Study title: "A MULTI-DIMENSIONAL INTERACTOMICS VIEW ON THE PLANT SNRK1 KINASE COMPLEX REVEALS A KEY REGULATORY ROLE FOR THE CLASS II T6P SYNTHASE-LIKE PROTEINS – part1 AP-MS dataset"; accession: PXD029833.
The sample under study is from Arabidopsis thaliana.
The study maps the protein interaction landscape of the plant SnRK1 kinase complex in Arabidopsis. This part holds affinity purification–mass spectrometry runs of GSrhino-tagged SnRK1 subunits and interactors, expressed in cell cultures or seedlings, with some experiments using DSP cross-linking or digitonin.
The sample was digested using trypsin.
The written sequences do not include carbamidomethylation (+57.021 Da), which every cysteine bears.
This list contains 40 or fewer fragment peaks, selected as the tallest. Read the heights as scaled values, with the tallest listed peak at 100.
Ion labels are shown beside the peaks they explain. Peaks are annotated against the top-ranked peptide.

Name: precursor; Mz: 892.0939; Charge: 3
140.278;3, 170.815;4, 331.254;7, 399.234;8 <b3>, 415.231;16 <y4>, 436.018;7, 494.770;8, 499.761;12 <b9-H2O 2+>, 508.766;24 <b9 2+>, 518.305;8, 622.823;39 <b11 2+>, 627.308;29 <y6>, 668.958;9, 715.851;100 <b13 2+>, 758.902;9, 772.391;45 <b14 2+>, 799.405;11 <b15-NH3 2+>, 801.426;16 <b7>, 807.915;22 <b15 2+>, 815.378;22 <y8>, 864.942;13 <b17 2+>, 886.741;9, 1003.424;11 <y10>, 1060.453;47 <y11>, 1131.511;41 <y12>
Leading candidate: IERPAPHSQLDADLAGGMGMPDNGPK
Match confidence: 90%
Lower-ranked matches: none close
Modified residues: none
Elemental formula: C112H180N34O38S2
Precursor mass error: -1.5 ppm
Explained intensity: 87%
Backbone bonds with an ion: 12 of 25
Order taken from the database: I1-R3, P4-H7, S8-Q9, L10-D11, A12-D13, G19-M20, P21-D22, N23-K26